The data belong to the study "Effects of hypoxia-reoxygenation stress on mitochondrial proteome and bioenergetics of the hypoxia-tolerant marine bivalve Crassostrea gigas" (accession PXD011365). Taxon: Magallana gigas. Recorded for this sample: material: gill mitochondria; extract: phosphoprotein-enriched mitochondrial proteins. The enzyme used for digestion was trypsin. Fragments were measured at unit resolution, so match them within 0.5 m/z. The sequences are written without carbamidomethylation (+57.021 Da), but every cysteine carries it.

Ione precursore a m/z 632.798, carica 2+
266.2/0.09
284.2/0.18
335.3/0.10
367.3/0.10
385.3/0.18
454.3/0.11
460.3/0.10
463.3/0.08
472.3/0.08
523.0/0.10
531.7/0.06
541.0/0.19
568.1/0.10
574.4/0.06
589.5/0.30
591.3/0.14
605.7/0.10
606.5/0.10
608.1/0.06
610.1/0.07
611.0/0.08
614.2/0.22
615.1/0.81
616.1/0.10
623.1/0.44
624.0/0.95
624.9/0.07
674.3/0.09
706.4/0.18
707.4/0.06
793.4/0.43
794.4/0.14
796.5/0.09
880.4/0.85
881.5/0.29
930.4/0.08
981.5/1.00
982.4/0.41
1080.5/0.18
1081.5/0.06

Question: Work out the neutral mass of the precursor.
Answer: It comes to 1263.581 Da, via (m/z − 1.00728) × 2.

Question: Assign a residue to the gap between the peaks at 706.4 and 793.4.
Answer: It works out to 87.0, which fits serine (S) (residue mass 87.0).

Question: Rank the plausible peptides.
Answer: SPVTSSDQQSTK [90%]

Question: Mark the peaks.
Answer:
335.3,y3
463.3,y4
591.3,y5
706.4,y6
793.4,y7
880.4,y8
981.5,y9
1080.5,y10
541.0,y10(2+)
589.5,y11(2+)
284.2,b3
385.3,b4
472.3,b5
674.3,b7
930.4,b9
574.4,y5-NH3
266.2,b3-H2O
367.3,b4-H2O
454.3,b5-H2O
624.0,p-H2O(2+)
707.4,y6 13C
794.4,y7 13C
881.5,y8 13C
982.4,y9 13C
1081.5,y10 13C

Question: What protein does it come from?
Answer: Neuroglobin-1 (CGI_10027926, K1RX51), residues 203 to 214; number of other genes with the same peptide: 1.